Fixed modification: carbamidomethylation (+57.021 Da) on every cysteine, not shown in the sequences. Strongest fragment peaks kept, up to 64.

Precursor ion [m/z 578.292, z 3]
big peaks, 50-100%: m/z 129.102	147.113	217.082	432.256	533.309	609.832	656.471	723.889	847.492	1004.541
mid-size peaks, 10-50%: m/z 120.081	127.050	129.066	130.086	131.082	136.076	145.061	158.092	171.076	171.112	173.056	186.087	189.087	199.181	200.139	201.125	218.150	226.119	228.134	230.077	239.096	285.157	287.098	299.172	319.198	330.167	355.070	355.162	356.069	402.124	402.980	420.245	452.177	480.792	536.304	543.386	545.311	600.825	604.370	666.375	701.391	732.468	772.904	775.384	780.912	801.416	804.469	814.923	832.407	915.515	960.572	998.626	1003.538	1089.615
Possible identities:
#1 DGNDLEEIDKAITTAK: 99%
Calculated mass: 1731.8527 Da
From protein: Transketolase (tkt, P66962)
Protein positions: 218-233
Neutral mass: 1731.854 Da
Peak annotations:
- y1-H2O, 129.102
- y1-NH3, 130.086
- a2, 145.061
- y1, 147.113
- b2, 173.056
- y2-H2O, 200.139
- y2-NH3, 201.125
- y2, 218.150
- internal ND, 230.077
- b3, 287.098
- y3, 319.198
- b4, 402.124
- y4, 420.245
- y9²⁺, 480.792
- y10-H2O²⁺, 536.304
- y10²⁺, 545.311
- y11-H2O²⁺, 600.825
- y6, 604.370
- y11²⁺, 609.832
- y12²⁺, 666.375
- y13²⁺, 723.889
- y7, 732.468
- y14²⁺, 780.912
- y8, 847.492
- y9, 960.572
- y10, 1089.615

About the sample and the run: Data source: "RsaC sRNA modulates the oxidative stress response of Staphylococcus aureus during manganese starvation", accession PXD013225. In terms of species, the sample is from Staphylococcus aureus. Recorded for this sample: material: cytoplasmic proteins; method: label-free nanoLC-MS/MS. Protease: trypsin.